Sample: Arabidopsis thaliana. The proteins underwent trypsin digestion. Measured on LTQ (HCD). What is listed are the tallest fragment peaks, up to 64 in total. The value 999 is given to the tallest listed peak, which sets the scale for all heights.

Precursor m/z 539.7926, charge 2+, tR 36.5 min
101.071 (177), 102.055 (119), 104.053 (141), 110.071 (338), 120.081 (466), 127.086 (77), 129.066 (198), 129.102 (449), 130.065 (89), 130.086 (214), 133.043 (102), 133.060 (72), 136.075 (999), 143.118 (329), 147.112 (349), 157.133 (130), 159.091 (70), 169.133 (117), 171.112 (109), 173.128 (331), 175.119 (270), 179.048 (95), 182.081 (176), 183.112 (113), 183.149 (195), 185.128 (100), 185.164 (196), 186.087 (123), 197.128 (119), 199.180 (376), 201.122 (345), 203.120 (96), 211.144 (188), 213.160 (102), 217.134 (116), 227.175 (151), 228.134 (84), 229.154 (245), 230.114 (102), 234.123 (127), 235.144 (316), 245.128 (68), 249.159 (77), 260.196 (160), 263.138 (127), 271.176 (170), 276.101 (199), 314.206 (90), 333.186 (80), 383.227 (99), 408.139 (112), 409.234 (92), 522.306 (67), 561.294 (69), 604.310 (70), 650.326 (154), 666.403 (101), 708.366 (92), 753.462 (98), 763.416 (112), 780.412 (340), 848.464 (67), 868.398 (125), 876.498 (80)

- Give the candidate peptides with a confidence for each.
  {"AGGIDEYLLK": 0.99}

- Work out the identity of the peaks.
  136.08 imm Y; 129.10 y1-18; 147.11 y1; 780.41 y6; 130.09 y1-17; 129.07 b2; 101.07 a2; 260.20 y2; 186.09 b3; 102.06 imm E; 408.14 DEY internal; 228.13 GGI internal
Probably co-isolated: VLC[Carbamidomethyl]FLDTGR [z=2] - 175.12 y1; 213.16 b2; 333.19 y3; 561.29 y5; 708.37 y6; 868.40 y7